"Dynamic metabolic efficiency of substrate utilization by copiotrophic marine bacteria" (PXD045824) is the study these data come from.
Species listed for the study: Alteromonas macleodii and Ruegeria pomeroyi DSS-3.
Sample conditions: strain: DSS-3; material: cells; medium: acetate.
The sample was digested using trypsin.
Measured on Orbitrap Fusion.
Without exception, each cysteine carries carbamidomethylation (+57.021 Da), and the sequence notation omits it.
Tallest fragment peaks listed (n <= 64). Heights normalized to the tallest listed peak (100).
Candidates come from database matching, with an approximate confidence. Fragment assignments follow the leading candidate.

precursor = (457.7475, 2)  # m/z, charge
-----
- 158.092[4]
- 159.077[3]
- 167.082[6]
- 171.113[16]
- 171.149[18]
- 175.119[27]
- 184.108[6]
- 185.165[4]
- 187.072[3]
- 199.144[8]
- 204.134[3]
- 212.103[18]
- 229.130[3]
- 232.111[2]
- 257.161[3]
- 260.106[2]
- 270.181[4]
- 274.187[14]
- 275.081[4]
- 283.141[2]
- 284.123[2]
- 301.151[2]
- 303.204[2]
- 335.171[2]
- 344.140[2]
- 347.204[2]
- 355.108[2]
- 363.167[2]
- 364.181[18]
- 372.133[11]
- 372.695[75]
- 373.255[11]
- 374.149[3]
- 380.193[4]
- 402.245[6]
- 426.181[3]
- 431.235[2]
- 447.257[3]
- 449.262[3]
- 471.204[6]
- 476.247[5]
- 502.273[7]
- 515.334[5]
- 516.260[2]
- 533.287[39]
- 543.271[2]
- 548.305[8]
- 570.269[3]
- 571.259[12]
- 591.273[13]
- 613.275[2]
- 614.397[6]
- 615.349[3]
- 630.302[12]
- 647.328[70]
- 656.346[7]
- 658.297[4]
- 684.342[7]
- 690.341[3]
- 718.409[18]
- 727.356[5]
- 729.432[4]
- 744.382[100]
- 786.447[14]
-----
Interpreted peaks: y1 +R 175.119, y2 +V 274.187, y3 +V 373.255, y4 +C 533.287, y5 +N 647.328, y6 +P 744.382, y6²⁺ 372.695, b2 +AV 171.113, y1-NH3 158.092, y2-NH3 257.161, y4-NH3 516.260, y5-NH3 630.302, y6-NH3 727.356, y6-NH3²⁺ 364.181, internal-VV-CO 171.149, internal-PN-CO 184.108, internal-VV 199.144, internal-PN 212.103, internal-CV-CO 232.111, internal-CV 260.106, internal-NC 275.081, internal-PNC 372.133, internal-NCV 374.149, internal-VPNC 471.204, internal-PNCVV 570.269
Matches:
1. AVPNCVVR [99%]
Modified residues: only the fixed ones
Calculated mass: 913.4804 Da
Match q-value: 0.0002
Taxon: Ruegeria pomeroyi
Order not shown by the fragments: A1-V2